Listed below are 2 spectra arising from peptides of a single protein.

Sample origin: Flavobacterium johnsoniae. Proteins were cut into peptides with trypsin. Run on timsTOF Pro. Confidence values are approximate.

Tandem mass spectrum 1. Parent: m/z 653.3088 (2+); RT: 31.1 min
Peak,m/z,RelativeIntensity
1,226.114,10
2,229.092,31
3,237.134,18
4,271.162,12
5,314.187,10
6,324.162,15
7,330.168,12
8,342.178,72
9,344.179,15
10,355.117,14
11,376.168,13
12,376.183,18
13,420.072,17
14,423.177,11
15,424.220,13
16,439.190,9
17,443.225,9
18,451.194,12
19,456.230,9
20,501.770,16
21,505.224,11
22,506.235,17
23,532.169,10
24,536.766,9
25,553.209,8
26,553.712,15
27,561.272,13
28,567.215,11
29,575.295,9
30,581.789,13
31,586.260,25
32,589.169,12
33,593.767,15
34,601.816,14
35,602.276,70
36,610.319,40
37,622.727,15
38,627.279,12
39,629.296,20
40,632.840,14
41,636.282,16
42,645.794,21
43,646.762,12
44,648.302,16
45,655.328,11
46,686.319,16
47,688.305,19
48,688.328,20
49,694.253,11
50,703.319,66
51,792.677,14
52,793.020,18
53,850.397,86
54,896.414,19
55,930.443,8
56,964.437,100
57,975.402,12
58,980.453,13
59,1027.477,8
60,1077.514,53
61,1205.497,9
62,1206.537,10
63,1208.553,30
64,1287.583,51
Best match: NNLNFTPENDK - 99%
Marked peaks: y3 = 376.183 | y4 = 505.224 | y5 = 602.276 | y6 = 703.319 | y7 = 850.397 | y8 = 964.437 | y9 = 1077.514 | b2 = 229.092 | b3 = 342.178 | b8 = 930.443 | b3-18 = 324.162 | b4-17 = 439.190 | b5-17 = 586.260 | b6-18 = 686.319 | a3 = 314.187

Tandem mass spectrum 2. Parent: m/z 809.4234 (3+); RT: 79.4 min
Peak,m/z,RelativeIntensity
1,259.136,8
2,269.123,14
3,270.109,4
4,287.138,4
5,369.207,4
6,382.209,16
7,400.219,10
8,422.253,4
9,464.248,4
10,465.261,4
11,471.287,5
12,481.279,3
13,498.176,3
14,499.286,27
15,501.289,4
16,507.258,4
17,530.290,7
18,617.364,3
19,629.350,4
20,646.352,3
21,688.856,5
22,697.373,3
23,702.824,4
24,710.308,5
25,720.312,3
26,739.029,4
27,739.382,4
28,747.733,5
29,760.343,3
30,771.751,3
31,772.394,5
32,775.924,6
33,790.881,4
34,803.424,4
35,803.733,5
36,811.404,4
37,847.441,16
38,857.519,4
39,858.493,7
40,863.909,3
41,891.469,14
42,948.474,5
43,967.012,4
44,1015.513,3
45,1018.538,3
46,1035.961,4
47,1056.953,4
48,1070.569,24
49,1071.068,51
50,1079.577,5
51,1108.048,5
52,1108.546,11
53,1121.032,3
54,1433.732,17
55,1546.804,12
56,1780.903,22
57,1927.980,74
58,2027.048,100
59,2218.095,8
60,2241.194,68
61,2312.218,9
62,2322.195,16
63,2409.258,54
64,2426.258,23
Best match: NATLVFSFIGFEDQPVKLDGTK - 99%
Marked peaks: y8 = 857.519 | y12^2+ = 688.856 | y13 = 1433.732 | y14 = 1546.804 | y15^2+ = 847.441 | y16 = 1780.903 | y17 = 1927.980 | y18 = 2027.048 | y19^2+ = 1070.569 | y20 = 2241.194 | y20^3+ = 747.733 | y21 = 2312.218 | b3 = 287.138 | b4 = 400.219 | b5 = 499.286 | b6 = 646.352 | b3-18 = 269.123 | b3-17 = 270.109 | b4-18 = 382.209 | b5-18 = 481.279 | a3 = 259.136 | parent-18^3+ = 803.424 | parent = 2426.258 | y19^2+ isotope = 1071.068

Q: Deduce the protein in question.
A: SusC-like TonB-dependent receptor (Fjoh_3127, A5FF77).

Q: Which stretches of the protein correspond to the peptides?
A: NATLVFSFIGFEDQPVKLDGTK (68-89), NNLNFTPENDK (266-276).

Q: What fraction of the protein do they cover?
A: 3%, that is 33 of 1003 residues.